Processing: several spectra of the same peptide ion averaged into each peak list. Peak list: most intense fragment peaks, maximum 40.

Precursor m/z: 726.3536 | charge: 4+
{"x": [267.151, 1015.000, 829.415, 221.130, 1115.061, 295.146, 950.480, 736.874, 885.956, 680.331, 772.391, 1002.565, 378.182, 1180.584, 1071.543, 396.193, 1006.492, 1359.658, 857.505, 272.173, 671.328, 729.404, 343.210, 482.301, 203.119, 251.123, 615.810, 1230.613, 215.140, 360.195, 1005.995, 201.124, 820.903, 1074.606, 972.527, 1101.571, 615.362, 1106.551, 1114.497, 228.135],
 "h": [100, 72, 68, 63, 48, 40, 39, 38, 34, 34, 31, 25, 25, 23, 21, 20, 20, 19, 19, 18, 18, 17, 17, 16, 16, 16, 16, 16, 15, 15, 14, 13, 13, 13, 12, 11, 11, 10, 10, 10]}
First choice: FFTFMSIEEINALEEEDKNSGKAPR
P(correct): 0.99
Mods: none
Formula: C128H196N32O43S
Calculated mass: 2901.3855 Da
Share of listed intensity explained: 81%
Bonds covered: 20 of 24
From protein: Tyrosine--tRNA ligase (tyrS, P0AGJ9)
Order not fixed by the main ion series: S20-K22, P24-R25
Assignments:
m/z 201.12: SI internal
m/z 228.14: IN internal
m/z 267.15: a_2
m/z 272.17: y_2
m/z 295.15: b_2
m/z 343.21: y_3
m/z 378.18: b_3-H2O
m/z 396.19: b_3
m/z 615.36: y_6
m/z 615.81: y_11++
m/z 671.33: y_12-H2O++
m/z 680.33: y_12++
m/z 729.40: y_7
m/z 736.87: y_13++
m/z 772.39: y_14++
m/z 820.90: y_15-NH3++
m/z 829.42: y_15++
m/z 857.51: y_8
m/z 885.96: y_16++
m/z 950.48: y_17++
m/z 972.53: y_9
m/z 1006.00: y_18-H2O++
m/z 1006.49: y_18-NH3++
m/z 1015.00: y_18++
m/z 1071.54: y_19++
m/z 1101.57: y_10
m/z 1106.55: y_20-NH3++
m/z 1114.50: b_9-H2O
m/z 1115.06: y_20++
m/z 1180.58: y_21++
m/z 1230.61: y_11

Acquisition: In terms of species, the sample is from Escherichia coli. Fragmentation: HCD.